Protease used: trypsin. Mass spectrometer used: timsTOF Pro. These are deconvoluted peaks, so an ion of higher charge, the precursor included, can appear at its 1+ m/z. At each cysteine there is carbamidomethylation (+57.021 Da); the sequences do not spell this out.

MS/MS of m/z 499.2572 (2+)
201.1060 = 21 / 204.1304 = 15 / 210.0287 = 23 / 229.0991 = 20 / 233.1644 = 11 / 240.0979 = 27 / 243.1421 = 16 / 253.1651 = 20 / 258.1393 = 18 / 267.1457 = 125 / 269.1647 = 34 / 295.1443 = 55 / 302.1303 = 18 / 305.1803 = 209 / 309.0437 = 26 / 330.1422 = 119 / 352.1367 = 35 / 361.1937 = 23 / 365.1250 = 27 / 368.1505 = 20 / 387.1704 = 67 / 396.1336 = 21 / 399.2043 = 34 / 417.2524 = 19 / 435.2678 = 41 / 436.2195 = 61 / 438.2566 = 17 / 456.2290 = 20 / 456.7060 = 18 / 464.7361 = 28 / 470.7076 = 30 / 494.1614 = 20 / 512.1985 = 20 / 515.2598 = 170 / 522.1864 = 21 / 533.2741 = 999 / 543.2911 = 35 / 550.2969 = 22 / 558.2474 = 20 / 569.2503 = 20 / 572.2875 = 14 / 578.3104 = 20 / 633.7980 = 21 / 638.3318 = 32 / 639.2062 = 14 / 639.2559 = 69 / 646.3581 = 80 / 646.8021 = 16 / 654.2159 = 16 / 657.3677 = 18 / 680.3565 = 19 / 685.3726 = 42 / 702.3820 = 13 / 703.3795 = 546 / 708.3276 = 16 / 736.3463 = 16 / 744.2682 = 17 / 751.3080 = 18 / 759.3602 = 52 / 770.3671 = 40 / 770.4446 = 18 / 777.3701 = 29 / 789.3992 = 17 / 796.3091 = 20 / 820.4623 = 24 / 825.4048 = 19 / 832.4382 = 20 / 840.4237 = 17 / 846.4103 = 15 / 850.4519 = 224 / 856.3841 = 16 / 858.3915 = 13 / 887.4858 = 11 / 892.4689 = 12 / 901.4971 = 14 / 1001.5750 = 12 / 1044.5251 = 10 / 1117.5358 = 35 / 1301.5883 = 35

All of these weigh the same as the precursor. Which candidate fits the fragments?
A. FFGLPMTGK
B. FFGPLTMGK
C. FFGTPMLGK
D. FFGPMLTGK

Choice A, FFGLPMTGK. Matched ions (b and y): 9 for A, 6 for B, 5 for C and 6 for D.

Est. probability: 99%
Peaks accounted for: 201.1060: internal PM-CO; 204.1304: y2; 229.0991: internal PM; 258.1393: y5-H2O^2; 267.1457: y5^2; 295.1443: b2; 305.1803: y3; 387.1704: internal PMTG; 399.2043: internal GLPM; 436.2195: y4; 515.2598: y5-H2O; 533.2741: y5; 646.3581: y6; 685.3726: y7-H2O; 703.3795: y7; 832.4382: y8-H2O; 850.4519: y8